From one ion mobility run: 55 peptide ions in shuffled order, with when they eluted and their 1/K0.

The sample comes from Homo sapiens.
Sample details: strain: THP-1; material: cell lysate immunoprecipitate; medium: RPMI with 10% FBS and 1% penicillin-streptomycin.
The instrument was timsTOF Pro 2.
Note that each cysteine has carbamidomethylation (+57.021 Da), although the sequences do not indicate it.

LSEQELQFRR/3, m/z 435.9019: 28.8 min, 1/K0 0.720
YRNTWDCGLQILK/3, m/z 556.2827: 46.5 min, 1/K0 0.791
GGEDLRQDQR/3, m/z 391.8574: 10.1 min, 1/K0 0.688
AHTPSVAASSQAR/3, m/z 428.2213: 12.5 min, 1/K0 0.782
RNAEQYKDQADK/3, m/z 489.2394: 2.8 min, 1/K0 0.751
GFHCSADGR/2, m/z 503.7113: 4.4 min, 1/K0 0.801
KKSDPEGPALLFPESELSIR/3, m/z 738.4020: 52.6 min, 1/K0 0.912
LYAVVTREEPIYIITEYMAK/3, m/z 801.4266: 65.5 min, 1/K0 1.028
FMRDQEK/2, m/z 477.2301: 3.0 min, 1/K0 0.825
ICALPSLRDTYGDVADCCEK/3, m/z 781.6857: 46.2 min, 1/K0 0.899
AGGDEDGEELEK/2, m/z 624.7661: 16.6 min, 1/K0 0.888
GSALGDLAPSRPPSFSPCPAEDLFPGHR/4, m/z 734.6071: 56.2 min, 1/K0 0.946
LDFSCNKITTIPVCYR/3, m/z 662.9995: 49.6 min, 1/K0 0.850
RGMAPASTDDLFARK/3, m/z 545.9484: 29.6 min, 1/K0 0.864
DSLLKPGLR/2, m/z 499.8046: 28.6 min, 1/K0 0.849
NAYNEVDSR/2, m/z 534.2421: 15.7 min, 1/K0 0.817
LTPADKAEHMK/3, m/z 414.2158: 13.8 min, 1/K0 0.720
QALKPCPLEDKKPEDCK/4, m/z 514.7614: 18.1 min, 1/K0 0.804
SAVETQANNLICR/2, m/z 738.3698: 33.3 min, 1/K0 0.976
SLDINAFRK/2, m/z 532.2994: 31.8 min, 1/K0 0.850
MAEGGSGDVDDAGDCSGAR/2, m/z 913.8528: 20.2 min, 1/K0 1.069
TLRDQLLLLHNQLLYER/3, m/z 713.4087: 55.4 min, 1/K0 0.953
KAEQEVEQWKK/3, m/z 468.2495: 14.3 min, 1/K0 0.741
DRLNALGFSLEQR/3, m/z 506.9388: 46.5 min, 1/K0 0.807
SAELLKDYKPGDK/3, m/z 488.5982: 23.4 min, 1/K0 0.777
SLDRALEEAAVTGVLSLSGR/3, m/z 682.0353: 65.2 min, 1/K0 0.962
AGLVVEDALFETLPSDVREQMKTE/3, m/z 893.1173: 65.2 min, 1/K0 0.976
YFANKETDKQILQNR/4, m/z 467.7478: 24.5 min, 1/K0 0.780
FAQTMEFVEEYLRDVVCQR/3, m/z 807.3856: 67.1 min, 1/K0 1.000
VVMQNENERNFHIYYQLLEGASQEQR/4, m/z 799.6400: 53.1 min, 1/K0 0.944
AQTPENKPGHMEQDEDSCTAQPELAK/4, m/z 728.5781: 23.7 min, 1/K0 0.951
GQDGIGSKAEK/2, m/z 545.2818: 2.5 min, 1/K0 0.882
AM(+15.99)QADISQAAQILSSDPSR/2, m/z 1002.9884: 47.7 min, 1/K0 1.146
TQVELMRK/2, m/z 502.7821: 16.5 min, 1/K0 0.831
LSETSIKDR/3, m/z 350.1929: 14.4 min, 1/K0 0.717
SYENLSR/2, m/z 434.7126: 16.3 min, 1/K0 0.765
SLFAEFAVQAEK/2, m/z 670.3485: 53.5 min, 1/K0 0.932
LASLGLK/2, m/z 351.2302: 27.8 min, 1/K0 0.708
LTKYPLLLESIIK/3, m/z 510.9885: 59.1 min, 1/K0 0.817
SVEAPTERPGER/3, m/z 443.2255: 15.9 min, 1/K0 0.746
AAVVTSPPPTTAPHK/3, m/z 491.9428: 21.3 min, 1/K0 0.800
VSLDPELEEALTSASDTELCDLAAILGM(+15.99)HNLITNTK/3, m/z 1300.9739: 70.3 min, 1/K0 1.240
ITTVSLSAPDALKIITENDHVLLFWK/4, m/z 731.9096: 67.3 min, 1/K0 0.960
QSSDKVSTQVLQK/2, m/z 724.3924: 18.8 min, 1/K0 1.007
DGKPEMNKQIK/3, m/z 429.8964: 11.3 min, 1/K0 0.759
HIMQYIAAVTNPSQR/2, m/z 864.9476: 44.3 min, 1/K0 1.060
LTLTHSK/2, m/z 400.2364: 7.4 min, 1/K0 0.790
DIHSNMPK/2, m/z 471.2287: 13.8 min, 1/K0 0.801
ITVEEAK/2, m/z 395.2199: 15.2 min, 1/K0 0.760
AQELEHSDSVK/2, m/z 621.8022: 12.4 min, 1/K0 0.901
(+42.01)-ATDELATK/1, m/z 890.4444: 26.5 min, 1/K0 1.238
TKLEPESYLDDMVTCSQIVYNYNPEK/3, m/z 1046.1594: 63.4 min, 1/K0 1.075
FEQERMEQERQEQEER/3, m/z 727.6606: 17.4 min, 1/K0 0.898
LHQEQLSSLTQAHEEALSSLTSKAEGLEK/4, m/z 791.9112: 49.0 min, 1/K0 1.039
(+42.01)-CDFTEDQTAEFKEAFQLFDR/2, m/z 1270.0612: 67.3 min, 1/K0 1.293